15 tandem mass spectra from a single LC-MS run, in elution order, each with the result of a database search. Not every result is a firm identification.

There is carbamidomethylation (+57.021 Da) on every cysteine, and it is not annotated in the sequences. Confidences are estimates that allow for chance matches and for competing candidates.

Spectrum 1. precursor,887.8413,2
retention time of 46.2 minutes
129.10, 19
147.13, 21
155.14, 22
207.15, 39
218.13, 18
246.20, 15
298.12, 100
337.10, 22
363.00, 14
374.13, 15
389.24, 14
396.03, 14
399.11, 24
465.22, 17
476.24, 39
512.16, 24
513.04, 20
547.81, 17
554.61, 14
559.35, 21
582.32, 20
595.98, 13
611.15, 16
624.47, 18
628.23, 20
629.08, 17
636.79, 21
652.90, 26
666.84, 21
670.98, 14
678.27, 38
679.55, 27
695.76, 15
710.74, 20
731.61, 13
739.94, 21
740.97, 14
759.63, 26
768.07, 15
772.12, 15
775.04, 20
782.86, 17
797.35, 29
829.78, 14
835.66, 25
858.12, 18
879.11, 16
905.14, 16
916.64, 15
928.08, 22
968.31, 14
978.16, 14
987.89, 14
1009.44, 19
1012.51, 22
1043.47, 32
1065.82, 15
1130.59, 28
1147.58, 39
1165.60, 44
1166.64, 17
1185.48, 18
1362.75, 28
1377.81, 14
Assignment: HCTIS[+79.9663]SDTDSDSGNAK - low, 45%; else HCTISS[+79.9663]DTDSDSGNAK - low, 45%
Too few site-determining ions to place the modification firmly.
Labelled peaks, taking the likeliest candidate: 129.10 -> y1-H2O, 147.13 -> y1, 218.13 -> y2, 298.12 -> b2, 389.24 -> y4, 399.11 -> b3, 476.24 -> y5, 512.16 -> b4, 678.27 -> y7, 879.11 -> precursor-H2O++, 1009.44 -> y10, 1165.60 -> y12-H3PO4, 1166.64 -> y12-H3PO4 13C

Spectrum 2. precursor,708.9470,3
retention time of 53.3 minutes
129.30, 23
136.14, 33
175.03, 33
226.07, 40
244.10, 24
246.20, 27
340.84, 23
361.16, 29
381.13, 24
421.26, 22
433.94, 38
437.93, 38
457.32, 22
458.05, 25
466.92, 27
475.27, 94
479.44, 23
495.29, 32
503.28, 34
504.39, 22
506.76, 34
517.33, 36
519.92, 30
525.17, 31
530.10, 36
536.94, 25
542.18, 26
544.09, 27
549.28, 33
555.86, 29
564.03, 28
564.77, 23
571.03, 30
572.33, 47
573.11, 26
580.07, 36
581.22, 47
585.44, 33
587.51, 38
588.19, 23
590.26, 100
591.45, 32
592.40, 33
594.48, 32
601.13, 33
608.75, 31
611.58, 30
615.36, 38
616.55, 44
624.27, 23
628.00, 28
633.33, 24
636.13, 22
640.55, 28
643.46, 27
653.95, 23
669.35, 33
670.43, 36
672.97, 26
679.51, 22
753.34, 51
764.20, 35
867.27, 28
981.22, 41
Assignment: ENDDNVNNGGDNNYDNGER - high, 99%
PTMs: none | Precursor error: +8.4 ppm
Labelled peaks: 136.14 -> Imm-Y, 175.03 -> y1, 226.07 -> b2-H2O, 244.10 -> b2, 361.16 -> y3, 475.27 -> y4, 588.19 -> b5, 590.26 -> y5, 591.45 -> y5 13C, 653.95 -> y12-H2O++, 753.34 -> y6, 867.27 -> y7

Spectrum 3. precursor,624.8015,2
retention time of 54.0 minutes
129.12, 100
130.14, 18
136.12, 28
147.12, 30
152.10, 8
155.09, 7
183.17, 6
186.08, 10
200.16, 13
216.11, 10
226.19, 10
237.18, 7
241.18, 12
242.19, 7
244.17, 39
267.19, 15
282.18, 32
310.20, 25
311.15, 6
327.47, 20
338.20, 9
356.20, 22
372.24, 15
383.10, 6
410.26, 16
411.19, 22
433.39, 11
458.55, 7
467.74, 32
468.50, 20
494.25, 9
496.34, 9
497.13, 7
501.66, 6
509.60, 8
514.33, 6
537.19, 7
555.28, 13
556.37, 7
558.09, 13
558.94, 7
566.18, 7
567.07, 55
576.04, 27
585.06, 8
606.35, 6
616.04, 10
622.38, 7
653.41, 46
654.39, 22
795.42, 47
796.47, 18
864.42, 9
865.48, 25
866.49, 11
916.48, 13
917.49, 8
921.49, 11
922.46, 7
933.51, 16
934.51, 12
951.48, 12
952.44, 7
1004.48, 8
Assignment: KASS[+79.9663]PSSLTYK - medium, 70%; else KAS[+79.9663]SPSSLTYK - very low, 30%
Too few site-determining ions to place the modification firmly.
Labelled peaks, taking the likeliest candidate: 129.12 -> y1-H2O, 136.12 -> Imm-Y, 147.12 -> y1, 183.17 -> b2-NH3, 200.16 -> b2, 310.20 -> y2, 356.20 -> b4-H3PO4, 411.19 -> y3, 576.04 -> precursor-H3PO4++, 616.04 -> precursor-H2O++, 795.42 -> y7, 796.47 -> y7 13C, 864.42 -> y8-H3PO4, 921.49 -> b9-H2O, 951.48 -> y9-H3PO4, 952.44 -> y9-H3PO4 13C, 1004.48 -> b10-H3PO4

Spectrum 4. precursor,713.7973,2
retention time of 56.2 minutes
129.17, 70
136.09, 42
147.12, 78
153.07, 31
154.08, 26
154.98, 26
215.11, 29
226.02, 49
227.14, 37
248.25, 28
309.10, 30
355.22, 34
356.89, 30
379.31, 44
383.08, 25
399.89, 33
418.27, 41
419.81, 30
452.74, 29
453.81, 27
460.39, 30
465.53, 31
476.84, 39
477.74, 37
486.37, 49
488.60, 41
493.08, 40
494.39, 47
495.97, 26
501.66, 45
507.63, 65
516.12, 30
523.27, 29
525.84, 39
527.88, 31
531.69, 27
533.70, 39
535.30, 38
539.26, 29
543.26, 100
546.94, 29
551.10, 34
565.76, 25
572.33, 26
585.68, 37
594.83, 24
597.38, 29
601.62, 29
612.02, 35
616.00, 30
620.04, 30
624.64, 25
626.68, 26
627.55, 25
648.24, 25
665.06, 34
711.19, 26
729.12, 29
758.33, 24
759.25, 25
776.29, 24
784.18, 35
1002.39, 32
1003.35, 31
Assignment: ENT[+79.9663]PEQDDVATK - high, 99%
PTMs: phosphorylation on T3 | Precursor error: +9.8 ppm
Labelled peaks: 129.17 -> y1-H2O, 147.12 -> y1, 226.02 -> b2-H2O, 248.25 -> y2, 418.27 -> y4, 501.66 -> y9++, 648.24 -> y6, 665.06 -> precursor-H3PO4++, 758.33 -> y7-H2O, 776.29 -> y7, 1002.39 -> y9

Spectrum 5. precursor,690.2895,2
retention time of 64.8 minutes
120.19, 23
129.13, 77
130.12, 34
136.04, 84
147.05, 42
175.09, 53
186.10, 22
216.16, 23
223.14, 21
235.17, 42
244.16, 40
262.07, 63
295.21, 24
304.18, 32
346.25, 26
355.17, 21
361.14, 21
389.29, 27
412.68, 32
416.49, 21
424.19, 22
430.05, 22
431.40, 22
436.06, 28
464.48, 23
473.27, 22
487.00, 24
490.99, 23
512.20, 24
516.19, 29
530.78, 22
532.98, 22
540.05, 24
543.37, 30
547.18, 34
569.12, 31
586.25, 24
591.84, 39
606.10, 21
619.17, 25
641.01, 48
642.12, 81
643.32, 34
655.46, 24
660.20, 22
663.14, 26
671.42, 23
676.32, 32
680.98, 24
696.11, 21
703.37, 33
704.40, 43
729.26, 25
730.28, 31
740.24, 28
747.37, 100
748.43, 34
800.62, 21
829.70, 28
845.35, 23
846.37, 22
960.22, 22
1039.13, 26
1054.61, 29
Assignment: SSFNVSSNNT[+79.9663]SR - medium, 65%; else SSFNVSSNNTS[+79.9663]R - very low, 20%; else SSFNVSS[+79.9663]NNTSR - very low, 10%
Too few site-determining ions to place the modification firmly.
Labelled peaks, taking the likeliest candidate: 120.19 -> Imm-F, 147.05 -> a2, 175.09 -> y1 or b2, 262.07 -> y2, 304.18 -> b3-H2O, 436.06 -> b4, 641.01 -> precursor-H3PO4++, 660.20 -> y6-H3PO4, 671.42 -> y5, 740.24 -> y6-H2O, 747.37 -> y7-H3PO4, 748.43 -> y7-H3PO4 13C, 845.35 -> y7

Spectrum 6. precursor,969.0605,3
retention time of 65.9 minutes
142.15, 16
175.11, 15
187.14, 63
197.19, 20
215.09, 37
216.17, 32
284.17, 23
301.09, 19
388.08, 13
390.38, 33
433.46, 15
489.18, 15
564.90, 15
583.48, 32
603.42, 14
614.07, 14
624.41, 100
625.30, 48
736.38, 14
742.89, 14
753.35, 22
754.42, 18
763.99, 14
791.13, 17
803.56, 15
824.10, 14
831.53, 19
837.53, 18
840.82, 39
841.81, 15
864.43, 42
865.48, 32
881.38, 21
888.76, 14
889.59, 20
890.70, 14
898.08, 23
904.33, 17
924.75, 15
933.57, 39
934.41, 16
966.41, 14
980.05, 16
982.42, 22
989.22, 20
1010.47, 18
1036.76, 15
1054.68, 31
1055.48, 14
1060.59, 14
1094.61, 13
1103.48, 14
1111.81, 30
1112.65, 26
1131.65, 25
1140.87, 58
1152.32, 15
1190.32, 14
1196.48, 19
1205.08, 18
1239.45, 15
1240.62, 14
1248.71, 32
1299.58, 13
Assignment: ITSQGDLEADGS[+79.9663]S[+79.9663]DEETEQEPHSKR - fairly high, 90%
PTMs: phosphorylation on S12 and phosphorylation on S13 | Precursor error: +9.0 ppm
Labelled peaks: 175.11 -> y1, 187.14 -> a2, 197.19 -> b2-H2O, 215.09 -> b2, 284.17 -> b3-H2O, 390.38 -> y3, 624.41 -> y5, 625.30 -> y5 13C, 736.38 -> y6-NH3, 742.89 -> y12++, 753.35 -> y6, 864.43 -> y7-NH3, 881.38 -> y7, 898.08 -> b16++ or y23+++, 982.42 -> y17-H3PO4++, 1010.47 -> y8, 1094.61 -> y9-NH3, 1103.48 -> y19-H3PO4++, 1152.32 -> y19++, 1190.32 -> b21++

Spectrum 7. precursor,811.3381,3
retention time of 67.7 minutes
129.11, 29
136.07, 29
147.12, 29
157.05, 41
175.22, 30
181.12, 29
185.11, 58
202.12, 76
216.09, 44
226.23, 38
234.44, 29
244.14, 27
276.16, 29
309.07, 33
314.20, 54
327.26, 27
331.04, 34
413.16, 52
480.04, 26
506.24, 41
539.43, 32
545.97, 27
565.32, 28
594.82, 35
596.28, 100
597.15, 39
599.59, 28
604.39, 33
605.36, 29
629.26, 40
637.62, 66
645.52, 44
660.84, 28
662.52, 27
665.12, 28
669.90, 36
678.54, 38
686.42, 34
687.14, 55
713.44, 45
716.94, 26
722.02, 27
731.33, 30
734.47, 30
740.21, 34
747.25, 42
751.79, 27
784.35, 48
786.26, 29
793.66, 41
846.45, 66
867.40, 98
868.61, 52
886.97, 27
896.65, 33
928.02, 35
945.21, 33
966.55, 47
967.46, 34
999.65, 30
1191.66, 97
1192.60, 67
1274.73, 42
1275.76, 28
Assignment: SNENTTESVT[+79.9663]PQVT[+79.9663]NEQHTR - low, 55%; else SNENTT[+79.9663]ESVTPQVT[+79.9663]NEQHTR - very low, 20%; else SNENT[+79.9663]TESVTPQVT[+79.9663]NEQHTR - very low, 15%; else SNENTTES[+79.9663]VTPQVT[+79.9663]NEQHTR - very low, 10%
Too few site-determining ions to place the modification firmly.
Labelled peaks, taking the likeliest candidate: 157.05 -> y1-H2O, 175.22 -> y1, 202.12 -> b2, 276.16 -> y2, 331.04 -> b3, 413.16 -> y3, 596.28 -> y14+++ or y10-H3PO4++, 645.52 -> y10++, 734.47 -> b13++, 784.35 -> y6, 867.40 -> y7-H3PO4, 966.55 -> y8-H3PO4, 967.46 -> y8-H3PO4 13C

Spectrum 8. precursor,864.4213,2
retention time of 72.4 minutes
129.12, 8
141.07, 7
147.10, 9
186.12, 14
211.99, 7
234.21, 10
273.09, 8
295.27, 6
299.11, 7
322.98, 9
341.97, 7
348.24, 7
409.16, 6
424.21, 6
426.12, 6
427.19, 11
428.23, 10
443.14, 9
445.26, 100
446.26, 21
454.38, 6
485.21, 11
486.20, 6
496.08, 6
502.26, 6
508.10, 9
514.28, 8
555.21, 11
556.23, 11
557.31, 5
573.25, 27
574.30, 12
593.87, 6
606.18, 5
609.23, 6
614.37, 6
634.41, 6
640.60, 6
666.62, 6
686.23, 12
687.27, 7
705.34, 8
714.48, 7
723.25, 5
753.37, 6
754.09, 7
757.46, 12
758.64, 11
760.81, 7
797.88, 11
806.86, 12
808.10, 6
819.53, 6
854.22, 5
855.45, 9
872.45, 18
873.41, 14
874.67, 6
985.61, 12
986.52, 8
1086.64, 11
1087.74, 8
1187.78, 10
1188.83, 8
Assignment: ANSS[+79.9663]TTTLDAIKPNSK - low, 55%; else ANSST[+79.9663]TTLDAIKPNSK - very low, 30%; else ANSSTT[+79.9663]TLDAIKPNSK - very low, 5%; else ANS[+79.9663]STTTLDAIKPNSK - very low, 5%
Too few site-determining ions to place the modification firmly.
Labelled peaks, taking the likeliest candidate: 129.12 -> y1-H2O, 147.10 -> y1, 186.12 -> b2, 234.21 -> y2, 273.09 -> b3, 348.24 -> y3, 427.19 -> y4-H2O, 443.14 -> b5-H3PO4, 445.26 -> y4, 446.26 -> y4 13C, 573.25 -> y5, 574.30 -> y5 13C, 614.37 -> a6, 757.46 -> y7, 872.45 -> y8, 985.61 -> y9, 986.52 -> y9 13C, 1086.64 -> y10, 1087.74 -> y10 13C, 1187.78 -> y11, 1188.83 -> y11 13C

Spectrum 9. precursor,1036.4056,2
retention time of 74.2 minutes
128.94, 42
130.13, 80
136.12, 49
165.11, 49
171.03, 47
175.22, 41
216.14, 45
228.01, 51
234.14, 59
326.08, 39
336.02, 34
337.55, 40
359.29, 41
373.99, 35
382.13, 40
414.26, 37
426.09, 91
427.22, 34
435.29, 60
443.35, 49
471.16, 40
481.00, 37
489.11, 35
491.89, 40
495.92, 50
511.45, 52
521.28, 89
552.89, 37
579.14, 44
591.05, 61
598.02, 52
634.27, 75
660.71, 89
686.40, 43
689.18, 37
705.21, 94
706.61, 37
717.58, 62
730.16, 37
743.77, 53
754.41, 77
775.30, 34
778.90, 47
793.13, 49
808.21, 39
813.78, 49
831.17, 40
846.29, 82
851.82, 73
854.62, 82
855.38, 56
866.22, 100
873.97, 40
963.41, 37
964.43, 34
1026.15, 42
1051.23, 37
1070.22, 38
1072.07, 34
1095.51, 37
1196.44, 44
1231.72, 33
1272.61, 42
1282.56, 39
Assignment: SSAES[+79.9663]SNAT[+79.9663]NNNTLGTESK - very low, 20%; else SSAES[+79.9663]S[+79.9663]NATNNNTLGTESK - very low, 20%; else SSAES[+79.9663]SNATNNNT[+79.9663]LGTESK - very low, 10%; else SSAESS[+79.9663]NAT[+79.9663]NNNTLGTESK - very low, 10%
Too few site-determining ions to place the modification firmly.
Labelled peaks, taking the likeliest candidate: 175.22 -> b2, 234.14 -> y2, 521.28 -> y5, 634.27 -> y6, 963.41 -> y9, 1231.72 -> y12-H3PO4

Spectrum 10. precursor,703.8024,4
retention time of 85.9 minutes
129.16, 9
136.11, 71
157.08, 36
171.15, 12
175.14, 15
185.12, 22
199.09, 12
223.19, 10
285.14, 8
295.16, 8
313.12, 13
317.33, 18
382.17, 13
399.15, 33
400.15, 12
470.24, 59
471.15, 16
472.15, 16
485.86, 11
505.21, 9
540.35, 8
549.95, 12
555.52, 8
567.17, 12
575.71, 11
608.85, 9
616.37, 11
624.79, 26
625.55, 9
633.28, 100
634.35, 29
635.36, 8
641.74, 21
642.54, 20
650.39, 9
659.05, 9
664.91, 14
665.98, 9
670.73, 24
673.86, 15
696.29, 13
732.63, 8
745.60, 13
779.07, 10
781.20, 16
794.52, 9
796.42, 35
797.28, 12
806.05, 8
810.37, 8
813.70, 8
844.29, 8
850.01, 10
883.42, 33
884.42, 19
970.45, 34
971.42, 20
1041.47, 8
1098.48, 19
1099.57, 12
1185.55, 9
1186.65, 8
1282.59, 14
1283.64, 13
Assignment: LAPTNS[+79.9663]GGS[+79.9663]GGKLDDPSGASSYYASHR - low, 50%; else LAPT[+79.9663]NSGGS[+79.9663]GGKLDDPSGASSYYASHR - very low, 30%; else LAPT[+79.9663]NS[+79.9663]GGSGGKLDDPSGASSYYASHR - very low, 20%
Too few site-determining ions to place the modification firmly.
Labelled peaks, taking the likeliest candidate: 136.11 -> Imm-Y, 157.08 -> y1-H2O or a2, 175.14 -> y1, 185.12 -> b2, 295.16 -> y2-NH3, 317.33 -> y5++, 382.17 -> y3-NH3, 399.15 -> y3, 400.15 -> y3 13C, 470.24 -> y4, 471.15 -> y4 13C, 485.86 -> y8++, 505.21 -> y14+++, 549.95 -> y10++, 633.28 -> y5, 634.35 -> y5 13C, 641.74 -> b13-H2O++ or y12++, 796.42 -> y6, 797.28 -> y6 13C, 806.05 -> b16-NH3++, 813.70 -> y15++, 883.42 -> y7, 884.42 -> y7 13C, 970.45 -> y8, 971.42 -> y8 13C, 1098.48 -> y10, 1099.57 -> y10 13C, 1185.55 -> y11, 1186.65 -> y11 13C, 1282.59 -> y12, 1283.64 -> y12 13C

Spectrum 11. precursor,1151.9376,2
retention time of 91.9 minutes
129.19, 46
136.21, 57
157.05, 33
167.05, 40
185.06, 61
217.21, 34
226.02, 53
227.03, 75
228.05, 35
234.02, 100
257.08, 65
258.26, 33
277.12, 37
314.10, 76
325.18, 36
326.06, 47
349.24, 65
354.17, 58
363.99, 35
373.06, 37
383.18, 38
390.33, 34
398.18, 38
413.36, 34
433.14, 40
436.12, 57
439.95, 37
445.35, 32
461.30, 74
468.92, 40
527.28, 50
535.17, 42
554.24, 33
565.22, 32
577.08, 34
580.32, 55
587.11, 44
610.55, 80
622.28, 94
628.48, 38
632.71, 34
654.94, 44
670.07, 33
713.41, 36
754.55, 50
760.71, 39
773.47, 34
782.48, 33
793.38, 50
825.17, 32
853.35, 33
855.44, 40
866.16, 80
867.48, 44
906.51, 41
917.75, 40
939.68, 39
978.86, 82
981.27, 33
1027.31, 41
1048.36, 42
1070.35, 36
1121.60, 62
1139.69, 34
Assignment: GS[+79.9663]PSFEYDSNSADEDSVSDSK - low, 50%; else GSPS[+79.9663]FEYDSNSADEDSVSDSK - very low, 20%; else GSPSFEYDS[+79.9663]NSADEDSVSDSK - very low, 10%
Too few site-determining ions to place the modification firmly.
Labelled peaks, taking the likeliest candidate: 136.21 -> Imm-Y, 234.02 -> y2, 349.24 -> y3, 436.12 -> y4, 535.17 -> y5, 587.11 -> b6-H3PO4, 622.28 -> y6, 866.16 -> y8, 981.27 -> y9

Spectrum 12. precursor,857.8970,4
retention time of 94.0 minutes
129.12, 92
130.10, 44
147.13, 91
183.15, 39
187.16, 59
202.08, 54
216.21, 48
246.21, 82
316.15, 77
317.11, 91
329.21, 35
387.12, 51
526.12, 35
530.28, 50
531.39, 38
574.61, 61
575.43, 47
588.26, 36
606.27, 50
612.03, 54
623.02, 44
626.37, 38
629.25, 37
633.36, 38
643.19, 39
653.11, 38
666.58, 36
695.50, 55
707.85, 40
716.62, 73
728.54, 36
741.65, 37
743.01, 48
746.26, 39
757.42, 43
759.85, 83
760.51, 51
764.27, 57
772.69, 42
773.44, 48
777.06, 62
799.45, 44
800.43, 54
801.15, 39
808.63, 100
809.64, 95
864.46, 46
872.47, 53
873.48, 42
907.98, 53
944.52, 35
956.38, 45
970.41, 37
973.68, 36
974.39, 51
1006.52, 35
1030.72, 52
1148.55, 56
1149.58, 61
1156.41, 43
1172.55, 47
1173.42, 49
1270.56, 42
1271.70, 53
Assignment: KADSESKSEADPEGLSNSNIVNDADNINSIS[+79.9663]K - medium, 70%; else KADSESKSEADPEGLSNSNIVNDADNINS[+79.9663]ISK - very low, 30%
Too few site-determining ions to place the modification firmly.
Labelled peaks, taking the likeliest candidate: 129.12 -> y1-H2O, 147.13 -> y1, 216.21 -> y2-H3PO4, 329.21 -> y3-H3PO4, 746.26 -> b7, 757.42 -> y7-H3PO4, 872.47 -> y8-H3PO4, 970.41 -> y8, 974.39 -> b19++, 1030.72 -> b20++, 1148.55 -> b11, 1156.41 -> y10, 1172.55 -> y11-H3PO4, 1270.56 -> y11, 1271.70 -> y12-H3PO4

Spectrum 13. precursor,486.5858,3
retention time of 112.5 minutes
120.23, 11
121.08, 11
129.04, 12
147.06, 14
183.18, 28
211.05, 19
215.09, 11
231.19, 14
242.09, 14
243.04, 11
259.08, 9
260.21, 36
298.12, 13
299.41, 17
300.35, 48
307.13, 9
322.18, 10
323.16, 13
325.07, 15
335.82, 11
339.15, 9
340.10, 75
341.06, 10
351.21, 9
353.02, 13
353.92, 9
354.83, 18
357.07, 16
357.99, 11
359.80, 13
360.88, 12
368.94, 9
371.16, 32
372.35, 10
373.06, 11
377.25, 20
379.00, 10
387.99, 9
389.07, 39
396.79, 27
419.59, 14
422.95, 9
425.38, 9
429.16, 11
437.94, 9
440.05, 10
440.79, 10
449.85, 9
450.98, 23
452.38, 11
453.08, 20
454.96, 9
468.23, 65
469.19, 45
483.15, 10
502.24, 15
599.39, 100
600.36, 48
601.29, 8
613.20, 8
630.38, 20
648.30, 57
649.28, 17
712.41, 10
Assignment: T[+79.9663]KSSDFLPIELK - low, 60%; else TKS[+79.9663]SDFLPIELK - very low, 20%; else TKSS[+79.9663]DFLPIELK - very low, 15%
Too few site-determining ions to place the modification firmly.
Labelled peaks, taking the likeliest candidate: 120.23 -> Imm-F, 147.06 -> y1, 260.21 -> y2, 300.35 -> b5++ or y5++, 389.07 -> y3, 502.24 -> y4, 599.39 -> y5, 600.36 -> y5 13C, 648.30 -> b6-H3PO4, 649.28 -> b6-H3PO4 13C, 712.41 -> y6

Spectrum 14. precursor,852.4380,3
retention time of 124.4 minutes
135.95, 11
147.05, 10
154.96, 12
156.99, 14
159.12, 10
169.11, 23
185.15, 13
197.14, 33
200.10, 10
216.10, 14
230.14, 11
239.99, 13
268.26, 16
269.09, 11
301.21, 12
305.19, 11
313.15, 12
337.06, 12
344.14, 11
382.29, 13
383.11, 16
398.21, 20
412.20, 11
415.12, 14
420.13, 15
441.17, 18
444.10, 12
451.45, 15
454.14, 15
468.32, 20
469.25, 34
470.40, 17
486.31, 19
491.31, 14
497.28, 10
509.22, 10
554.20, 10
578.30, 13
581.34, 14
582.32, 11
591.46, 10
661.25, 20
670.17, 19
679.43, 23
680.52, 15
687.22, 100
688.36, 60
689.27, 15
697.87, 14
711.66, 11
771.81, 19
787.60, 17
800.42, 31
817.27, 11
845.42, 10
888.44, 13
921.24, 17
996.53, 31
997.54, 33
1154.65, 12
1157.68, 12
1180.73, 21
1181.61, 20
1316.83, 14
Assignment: NATGAAIPVAGPSST[+79.9663]PSPVIPVADASK - low, 60%; else NATGAAIPVAGPSS[+79.9663]TPSPVIPVADASK - very low, 25%; else NATGAAIPVAGPS[+79.9663]STPSPVIPVADASK - very low, 15%
Too few site-determining ions to place the modification firmly.
Labelled peaks, taking the likeliest candidate: 147.05 -> y1, 169.11 -> b2-NH3, 216.10 -> y2-H2O, 305.19 -> y3, 344.14 -> b4, 398.21 -> b5-NH3 or b9++, 415.12 -> b5, 420.13 -> y4, 469.25 -> b6-NH3, 486.31 -> b6, 491.31 -> y5, 554.20 -> b13++, 581.34 -> b7-H2O, 679.43 -> b15-H2O++ or b8-NH3, 687.22 -> y7, 800.42 -> y8, 817.27 -> y16++, 845.42 -> y17++, 996.53 -> y10, 1180.73 -> y12

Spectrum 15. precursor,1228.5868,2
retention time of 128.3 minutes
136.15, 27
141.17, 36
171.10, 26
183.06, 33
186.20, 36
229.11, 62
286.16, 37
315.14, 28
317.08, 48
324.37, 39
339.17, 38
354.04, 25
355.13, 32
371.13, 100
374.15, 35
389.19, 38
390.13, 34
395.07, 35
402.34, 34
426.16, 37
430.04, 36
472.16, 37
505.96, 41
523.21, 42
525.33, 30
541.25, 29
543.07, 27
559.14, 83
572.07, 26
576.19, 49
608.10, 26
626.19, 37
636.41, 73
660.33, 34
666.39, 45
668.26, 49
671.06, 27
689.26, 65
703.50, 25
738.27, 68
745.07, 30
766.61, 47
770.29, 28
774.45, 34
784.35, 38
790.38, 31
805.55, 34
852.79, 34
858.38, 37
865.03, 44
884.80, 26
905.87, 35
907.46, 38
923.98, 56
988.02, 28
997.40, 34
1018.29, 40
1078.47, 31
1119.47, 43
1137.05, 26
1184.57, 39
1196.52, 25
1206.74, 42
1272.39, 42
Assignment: TPSADSLPLS[+79.9663]NSSTDLTISDNIK - very low, 30%; else TPSADS[+79.9663]LPLSNSSTDLTISDNIK - very low, 30%; else T[+79.9663]PSADSLPLSNSSTDLTISDNIK - very low, 15%; else TPSADSLPLSNS[+79.9663]STDLTISDNIK - very low, 10%
Too few site-determining ions to place the modification firmly.
Labelled peaks, taking the likeliest candidate: 171.10 -> a2, 286.16 -> b3, 374.15 -> y3, 472.16 -> b5, 541.25 -> b6-H2O, 559.14 -> b6, 576.19 -> y5, 689.26 -> y6, 790.38 -> y7, 1119.47 -> y10

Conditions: The origin of the sample is Saccharomyces cerevisiae. The study examines how the TORC1 regulators Ait1, Gcn2 and SEAC/GATOR tune TORC1 signalling in budding yeast as cells shift from glutamine to proline medium and then to complete nitrogen starvation. Phosphoproteomics, with total protein measured from the enrichment flow-through, is compared across mutant strains and nitrogen conditions. Protein digestion was performed with trypsin. These spectra were measured on Orbitrap Fusion Lumos. Expect fragment mass errors of up to 0.5 m/z.